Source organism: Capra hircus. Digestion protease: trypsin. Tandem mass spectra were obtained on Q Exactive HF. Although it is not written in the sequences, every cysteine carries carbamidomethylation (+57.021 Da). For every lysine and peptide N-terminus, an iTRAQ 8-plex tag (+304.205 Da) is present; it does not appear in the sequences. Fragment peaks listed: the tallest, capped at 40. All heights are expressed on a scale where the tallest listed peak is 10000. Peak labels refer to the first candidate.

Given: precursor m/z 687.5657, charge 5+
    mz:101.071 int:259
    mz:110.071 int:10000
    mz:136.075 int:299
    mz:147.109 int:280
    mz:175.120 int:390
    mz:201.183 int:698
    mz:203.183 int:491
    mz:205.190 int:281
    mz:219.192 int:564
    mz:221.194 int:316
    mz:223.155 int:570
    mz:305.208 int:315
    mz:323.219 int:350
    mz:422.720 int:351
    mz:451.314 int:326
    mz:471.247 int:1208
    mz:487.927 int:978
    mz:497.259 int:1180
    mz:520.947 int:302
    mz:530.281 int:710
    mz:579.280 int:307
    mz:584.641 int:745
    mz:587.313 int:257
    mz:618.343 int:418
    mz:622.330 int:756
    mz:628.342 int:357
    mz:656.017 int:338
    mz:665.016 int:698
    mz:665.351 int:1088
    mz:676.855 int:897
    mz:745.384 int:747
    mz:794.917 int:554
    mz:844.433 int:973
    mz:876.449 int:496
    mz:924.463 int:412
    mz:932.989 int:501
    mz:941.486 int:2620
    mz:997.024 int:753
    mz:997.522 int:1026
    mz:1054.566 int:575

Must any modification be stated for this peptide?
No, there is none to report.

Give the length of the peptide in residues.
Residue count: 24.

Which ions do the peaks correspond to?
m/z 175.12: y1 +R
m/z 618.34: y5
m/z 844.43: y7 +PE
m/z 422.72: y7 2+
m/z 941.49: y8 +P
m/z 471.25: y8 2+
m/z 1054.57: y9 +L
m/z 579.28: b3 +GCG
m/z 676.86: b7 2+
m/z 745.38: b8 2+ +H
m/z 497.26: b8 3+
m/z 794.92: b9 2+ +V
m/z 530.28: b9 3+
m/z 876.45: b10 2+ +Y
m/z 584.64: b10 3+
m/z 932.99: b11 2+ +L
m/z 622.33: b11 3+
m/z 997.02: b12 2+ +Q
m/z 665.02: b12 3+
m/z 924.46: y8-NH3
m/z 587.31: y10-H2O 2+
m/z 101.07: imm. Q
m/z 110.07: imm. H
m/z 136.08: imm. Y
m/z 665.35: b12 3+ M+1
m/z 997.52: b12 2+ M+1

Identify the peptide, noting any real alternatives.
GCGPEKDHVYLQLHHLPPEQLAMR (prob. 99%)

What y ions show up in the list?
y1, y5, y7, y8 and y9.

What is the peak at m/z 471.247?
m/z 471.247 is y8 2+: the last 8 residues (PPEQLAMR), charge 2+.

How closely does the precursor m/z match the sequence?
The error is -2.5 ppm relative to the theoretical m/z of 687.5674.

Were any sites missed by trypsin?
1 skipped, after K6.